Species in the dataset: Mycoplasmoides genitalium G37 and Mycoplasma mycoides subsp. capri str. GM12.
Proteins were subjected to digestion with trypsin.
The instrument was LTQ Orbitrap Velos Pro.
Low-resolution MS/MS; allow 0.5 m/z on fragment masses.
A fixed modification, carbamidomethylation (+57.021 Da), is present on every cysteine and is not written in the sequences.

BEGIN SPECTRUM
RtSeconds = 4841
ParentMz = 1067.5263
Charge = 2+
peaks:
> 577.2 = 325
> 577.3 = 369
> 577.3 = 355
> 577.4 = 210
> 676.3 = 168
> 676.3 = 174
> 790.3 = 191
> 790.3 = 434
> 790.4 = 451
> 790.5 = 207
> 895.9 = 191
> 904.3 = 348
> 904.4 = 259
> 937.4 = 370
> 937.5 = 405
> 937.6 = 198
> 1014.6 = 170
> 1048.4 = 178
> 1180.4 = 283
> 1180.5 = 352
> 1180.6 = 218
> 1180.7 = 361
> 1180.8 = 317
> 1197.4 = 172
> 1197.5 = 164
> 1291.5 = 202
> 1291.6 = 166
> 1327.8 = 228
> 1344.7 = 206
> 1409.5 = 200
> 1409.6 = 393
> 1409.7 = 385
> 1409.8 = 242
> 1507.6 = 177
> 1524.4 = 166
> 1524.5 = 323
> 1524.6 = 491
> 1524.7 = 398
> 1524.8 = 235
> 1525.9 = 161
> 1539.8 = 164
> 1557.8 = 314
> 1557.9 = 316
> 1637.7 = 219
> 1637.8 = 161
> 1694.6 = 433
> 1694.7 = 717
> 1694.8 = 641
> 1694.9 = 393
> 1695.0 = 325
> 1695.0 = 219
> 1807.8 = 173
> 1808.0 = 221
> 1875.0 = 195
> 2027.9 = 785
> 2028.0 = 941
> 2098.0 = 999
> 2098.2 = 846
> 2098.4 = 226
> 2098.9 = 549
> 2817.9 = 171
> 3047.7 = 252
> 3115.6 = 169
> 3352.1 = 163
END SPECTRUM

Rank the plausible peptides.
VNIIGLDTQNEFNVDNNSK 99%

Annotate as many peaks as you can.
y5: 577.3
y6: 676.3
y7: 790.4
y8: 937.5
y10: 1180.7
y12: 1409.6
y13: 1524.6
y14: 1637.7
y15: 1694.7
y16: 1808.0
y16²⁺: 904.3
b11: 1197.4
b12: 1344.7
b14: 1557.9
y9-H2O: 1048.4
y11-NH3: 1291.5
y13-NH3: 1507.6
b12-NH3: 1327.8
b14-H2O: 1539.8

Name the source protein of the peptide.
Phenylalanine--tRNA ligase beta subunit (pheT, Q6MT18, Mycoplasma mycoides), residues 313 to 331.

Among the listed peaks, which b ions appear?
b11, b12 and b14.

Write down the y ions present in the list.
y5, y6, y7, y8, y10, y12, y13, y14, y15 and y16.

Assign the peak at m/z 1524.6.
The ion y13 accounts for m/z 1524.6: the last 13 residues (DTQNEFNVDNNSK), charge 1+.